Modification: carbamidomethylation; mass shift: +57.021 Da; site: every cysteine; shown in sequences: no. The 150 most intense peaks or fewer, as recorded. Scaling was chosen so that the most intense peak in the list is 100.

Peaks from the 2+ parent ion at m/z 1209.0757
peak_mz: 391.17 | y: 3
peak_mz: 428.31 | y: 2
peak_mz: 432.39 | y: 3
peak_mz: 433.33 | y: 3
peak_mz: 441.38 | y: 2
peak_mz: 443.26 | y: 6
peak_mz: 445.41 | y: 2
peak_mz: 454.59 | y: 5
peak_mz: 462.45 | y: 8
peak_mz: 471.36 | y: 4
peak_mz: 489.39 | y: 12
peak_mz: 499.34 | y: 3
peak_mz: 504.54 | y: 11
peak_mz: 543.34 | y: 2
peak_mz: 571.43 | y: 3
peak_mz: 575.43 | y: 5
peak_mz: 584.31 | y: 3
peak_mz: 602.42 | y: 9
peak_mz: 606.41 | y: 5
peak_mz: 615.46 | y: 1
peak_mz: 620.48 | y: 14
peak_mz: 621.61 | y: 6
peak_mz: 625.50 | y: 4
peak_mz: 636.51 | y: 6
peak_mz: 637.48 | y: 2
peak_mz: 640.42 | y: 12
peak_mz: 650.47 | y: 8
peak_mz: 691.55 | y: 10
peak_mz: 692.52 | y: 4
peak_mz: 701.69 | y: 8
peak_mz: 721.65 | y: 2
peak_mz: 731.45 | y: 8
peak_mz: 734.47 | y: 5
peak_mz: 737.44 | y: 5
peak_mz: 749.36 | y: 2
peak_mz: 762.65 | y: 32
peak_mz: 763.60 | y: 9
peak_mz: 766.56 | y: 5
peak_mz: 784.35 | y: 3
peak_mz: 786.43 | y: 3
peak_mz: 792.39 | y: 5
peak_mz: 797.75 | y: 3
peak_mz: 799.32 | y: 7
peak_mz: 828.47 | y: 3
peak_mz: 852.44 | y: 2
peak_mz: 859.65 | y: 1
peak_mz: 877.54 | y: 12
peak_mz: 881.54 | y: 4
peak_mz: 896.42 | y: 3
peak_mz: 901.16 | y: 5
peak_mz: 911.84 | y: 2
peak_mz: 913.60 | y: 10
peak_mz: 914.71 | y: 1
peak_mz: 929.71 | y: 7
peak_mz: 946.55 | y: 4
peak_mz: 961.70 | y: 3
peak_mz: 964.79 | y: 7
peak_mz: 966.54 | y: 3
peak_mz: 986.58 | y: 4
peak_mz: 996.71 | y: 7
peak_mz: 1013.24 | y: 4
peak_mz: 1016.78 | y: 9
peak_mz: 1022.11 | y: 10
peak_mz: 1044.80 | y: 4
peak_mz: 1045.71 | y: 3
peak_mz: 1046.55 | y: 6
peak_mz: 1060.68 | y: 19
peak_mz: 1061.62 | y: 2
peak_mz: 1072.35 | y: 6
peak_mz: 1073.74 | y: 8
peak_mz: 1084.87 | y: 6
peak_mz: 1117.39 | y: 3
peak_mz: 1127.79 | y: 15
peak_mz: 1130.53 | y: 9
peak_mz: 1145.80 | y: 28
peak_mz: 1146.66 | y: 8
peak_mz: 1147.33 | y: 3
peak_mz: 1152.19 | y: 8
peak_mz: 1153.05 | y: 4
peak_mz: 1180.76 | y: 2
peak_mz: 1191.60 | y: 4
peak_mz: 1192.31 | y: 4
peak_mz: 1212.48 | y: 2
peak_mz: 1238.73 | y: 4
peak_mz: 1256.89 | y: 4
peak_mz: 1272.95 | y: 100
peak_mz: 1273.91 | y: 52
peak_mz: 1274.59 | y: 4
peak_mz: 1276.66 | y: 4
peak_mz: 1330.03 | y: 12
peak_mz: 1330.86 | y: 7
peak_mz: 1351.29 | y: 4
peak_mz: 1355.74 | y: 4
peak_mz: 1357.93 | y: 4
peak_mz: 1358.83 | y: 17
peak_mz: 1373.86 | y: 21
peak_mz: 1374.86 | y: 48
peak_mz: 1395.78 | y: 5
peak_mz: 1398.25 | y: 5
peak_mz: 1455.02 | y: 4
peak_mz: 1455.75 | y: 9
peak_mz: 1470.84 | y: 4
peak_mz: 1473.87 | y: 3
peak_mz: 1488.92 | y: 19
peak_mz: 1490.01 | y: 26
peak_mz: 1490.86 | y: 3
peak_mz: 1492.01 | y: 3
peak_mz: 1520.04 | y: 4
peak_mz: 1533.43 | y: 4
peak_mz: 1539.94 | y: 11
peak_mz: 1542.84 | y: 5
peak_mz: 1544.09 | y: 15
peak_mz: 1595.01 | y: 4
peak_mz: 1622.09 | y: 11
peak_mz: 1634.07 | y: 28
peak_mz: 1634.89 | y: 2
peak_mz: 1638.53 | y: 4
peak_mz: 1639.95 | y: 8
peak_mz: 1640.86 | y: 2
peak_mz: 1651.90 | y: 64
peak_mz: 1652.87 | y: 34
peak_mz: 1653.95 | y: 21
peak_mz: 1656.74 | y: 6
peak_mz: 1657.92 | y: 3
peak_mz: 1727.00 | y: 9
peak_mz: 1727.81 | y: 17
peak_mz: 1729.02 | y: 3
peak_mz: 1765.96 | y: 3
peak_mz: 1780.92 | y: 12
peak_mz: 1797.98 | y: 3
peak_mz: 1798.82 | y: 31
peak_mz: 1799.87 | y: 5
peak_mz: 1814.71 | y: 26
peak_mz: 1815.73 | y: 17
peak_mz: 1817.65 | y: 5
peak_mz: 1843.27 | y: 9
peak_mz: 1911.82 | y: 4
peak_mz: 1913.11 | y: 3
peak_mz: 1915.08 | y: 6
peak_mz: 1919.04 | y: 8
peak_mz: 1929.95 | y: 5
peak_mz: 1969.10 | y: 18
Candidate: IFNEVYYDTPDNAIAAMGGSLR
Confidence: confident
Modified residues: none
Monoisotopic mass: 2416.1369 Da
Mass error: -0.0 ppm
Explained intensity: 43%
Bond coverage: 13 of 21
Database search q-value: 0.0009
Protein: Uncharacterized protein (ACA1_062680, L8GWC9)
Protein positions: 137-158
Ions assigned: y4 = 432.39, y5 = 489.39, b4 = 504.54, a5 = 575.43, y6-H2O = 602.42, y6 = 620.48, y6 M+1 = 621.61, y7 = 691.55, y7 M+1 = 692.52, y8 = 762.65, y8 M+1 = 763.60, b6 = 766.56, y19^2 = 1022.11, y11 = 1060.68, y11 M+1 = 1061.62, b9-H2O = 1127.79, b9 = 1145.80, b9 M+1 = 1146.66, y13 = 1272.95, y13 M+1 = 1273.91, y14-H2O = 1355.74, y14 = 1373.86, y15-H2O = 1470.84, y15 = 1488.92, b13 = 1542.84, y16 = 1651.90, y16 M+1 = 1652.87, b15 = 1727.00, b16-NH3 = 1780.92, b18-NH3 = 1969.10

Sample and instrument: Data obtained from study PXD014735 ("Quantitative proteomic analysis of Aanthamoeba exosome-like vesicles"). The analysed material came from Acanthamoeba castellanii. The sample: strain: ATCC 30010; material: extracellular vesicles from culture supernatant; medium: PYG medium (proteose peptone yeast extract glucose); extract: exosome-like vesicle protein, trypsin digest, desalted. The proteins were cleaved with trypsin. The mass spectrometer used was LTQ Orbitrap, with CID as the fragmentation method. Fragment masses are of low resolution, good to about 0.5 m/z.